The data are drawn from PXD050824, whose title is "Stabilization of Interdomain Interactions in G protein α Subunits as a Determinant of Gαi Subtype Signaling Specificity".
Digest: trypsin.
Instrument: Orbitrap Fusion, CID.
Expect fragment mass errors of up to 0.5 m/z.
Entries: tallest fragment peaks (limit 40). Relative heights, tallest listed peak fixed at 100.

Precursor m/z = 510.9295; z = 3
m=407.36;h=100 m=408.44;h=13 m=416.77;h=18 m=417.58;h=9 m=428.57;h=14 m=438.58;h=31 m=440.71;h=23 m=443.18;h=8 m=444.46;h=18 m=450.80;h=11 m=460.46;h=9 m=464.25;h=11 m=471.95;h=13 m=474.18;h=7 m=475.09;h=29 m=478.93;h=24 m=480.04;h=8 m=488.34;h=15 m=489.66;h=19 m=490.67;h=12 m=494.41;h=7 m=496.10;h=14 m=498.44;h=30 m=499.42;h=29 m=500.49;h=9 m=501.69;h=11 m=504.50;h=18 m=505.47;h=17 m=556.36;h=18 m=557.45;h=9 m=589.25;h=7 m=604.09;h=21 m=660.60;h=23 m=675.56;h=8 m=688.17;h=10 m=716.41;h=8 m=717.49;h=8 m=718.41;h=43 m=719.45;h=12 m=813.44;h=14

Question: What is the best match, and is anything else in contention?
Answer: {"[+229.1629]-TIC[+57.0215]NPC[+57.0215]GPVQR": 0.99}

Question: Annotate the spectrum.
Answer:
| m/z | ion |
|---|---|
| 407.36 | y7²⁺ |
| 464.25 | y8²⁺ |
| 488.34 | b6²⁺ |
| 556.36 | y5 |
| 557.45 | y5+i |
| 716.41 | y6 |
| 718.41 | b4 |
| 719.45 | b4+i |
| 813.44 | y7 |

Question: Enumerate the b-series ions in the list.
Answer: b4 and b6.

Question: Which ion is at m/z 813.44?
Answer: At m/z 813.44: y7, corresponding to the last 7 residues (PCGPVQR), charge 1+.

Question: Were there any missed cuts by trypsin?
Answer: No, none.